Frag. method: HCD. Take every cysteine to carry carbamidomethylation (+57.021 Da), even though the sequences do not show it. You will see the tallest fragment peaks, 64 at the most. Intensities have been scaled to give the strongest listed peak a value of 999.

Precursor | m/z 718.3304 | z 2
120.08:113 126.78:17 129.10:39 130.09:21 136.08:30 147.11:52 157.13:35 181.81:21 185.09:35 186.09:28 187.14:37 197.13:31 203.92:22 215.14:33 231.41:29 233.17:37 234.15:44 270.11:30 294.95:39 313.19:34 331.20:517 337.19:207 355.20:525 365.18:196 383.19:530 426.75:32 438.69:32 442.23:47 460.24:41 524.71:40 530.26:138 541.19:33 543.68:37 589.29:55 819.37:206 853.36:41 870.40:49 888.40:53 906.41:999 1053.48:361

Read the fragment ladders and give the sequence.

For the precursor at m/z 718.3304 in charge state 2+, the neutral mass is 1434.646 Da.

Series: y; read from: C-terminus; start: water plus a proton (19.018):
y1 147.11: +128.09 = K
y2 234.15: +87.04 = S
y3 331.20: +97.05 = P
y4 460.24: +129.04 = E
y5 589.29: +129.05 = E
y7 819.37: +230.08 = a gap that could be E + T
y8 906.41: +87.04 = S
y9 1053.48: +147.07 = F
From the final y ion to the whole peptide (MH+): 382.17 = an open gap

Take a proton (1.007) as the start and read the b series from the N-terminus:
b? 270.11: +269.10 = an open gap
b? 383.19: +113.08 = L/I
b? 530.26: +147.07 = F

Partial sequence: (269.10 Da)LFS(230.08 Da)EEPSK. I and L are not distinguished.

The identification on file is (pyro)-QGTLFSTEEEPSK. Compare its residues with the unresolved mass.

- (pyro)-QGT: calculated 269.101, observed 269.10
- TE: calculated 230.090, observed 230.08
Its calculated mass is 1434.651 Da, and the precursor gives 1434.646.

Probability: 99%
Annotation: imm F (120.08) | y_1-H2O (129.10) | y_1-NH3 (130.09) | y_1 (147.11) | int PS (185.09) | int TL-CO (187.14) | int TL-H2O (197.13) | int TL (215.14) | y_2 (234.15) | b_3 (270.11) | y_3-H2O (313.19) | y_3 (331.20) | a_4 (355.20) | b_4-H2O (365.18) | b_4 (383.19) | y_4-H2O (442.23) | y_4 (460.24) | b_5 (530.26) | y_5 (589.29) | y_7 (819.37) | y_8-H2O (888.40) | y_8 (906.41) | y_9 (1053.48)